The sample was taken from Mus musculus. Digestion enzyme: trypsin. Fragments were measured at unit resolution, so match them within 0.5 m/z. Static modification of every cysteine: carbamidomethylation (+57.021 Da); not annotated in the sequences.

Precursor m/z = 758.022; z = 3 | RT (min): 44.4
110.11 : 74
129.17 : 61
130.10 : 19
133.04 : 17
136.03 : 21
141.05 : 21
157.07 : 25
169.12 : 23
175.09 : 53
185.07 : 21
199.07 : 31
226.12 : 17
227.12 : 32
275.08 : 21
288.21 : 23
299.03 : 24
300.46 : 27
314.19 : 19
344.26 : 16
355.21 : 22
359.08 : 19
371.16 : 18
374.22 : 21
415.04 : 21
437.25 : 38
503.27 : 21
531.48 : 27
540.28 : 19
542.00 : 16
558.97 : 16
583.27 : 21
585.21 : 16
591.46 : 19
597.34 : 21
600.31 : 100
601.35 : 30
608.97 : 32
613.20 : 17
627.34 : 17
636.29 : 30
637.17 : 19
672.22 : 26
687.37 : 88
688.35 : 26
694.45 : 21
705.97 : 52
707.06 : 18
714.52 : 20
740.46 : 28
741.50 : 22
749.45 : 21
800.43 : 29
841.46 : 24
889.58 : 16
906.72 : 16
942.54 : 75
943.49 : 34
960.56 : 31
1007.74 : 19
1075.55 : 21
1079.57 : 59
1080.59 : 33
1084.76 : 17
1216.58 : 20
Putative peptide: [Acetyl]-TSPEGAQNKEIDCLSPEAQR
Estimated confidence: very high
Calculated monoisotopic mass: 2271.0437 Da
Share of listed intensity explained: 28%
Protein match: Leucine-rich repeat flightless-interacting protein 1 (Lrrfip1, Q3UZ39)
Position in protein: 2-21
Organism: Mus musculus
Measured neutral mass: 2271.044 Da
Residues whose order the peaks leave open: T1-A6, Q7-I11, A18-Q19
Annotation: 175.09 -> y1, 374.22 -> y3, 503.27 -> y4, 600.31 -> y5, 687.37 -> y6, 344.26 -> y6^2, 800.43 -> y7, 960.56 -> y8, 1075.55 -> y9, 585.21 -> b6, 157.07 -> y1-H2O, 583.27 -> y5-NH3, 714.52 -> y12-H2O^2, 601.35 -> y5 iso1, 688.35 -> y6 iso1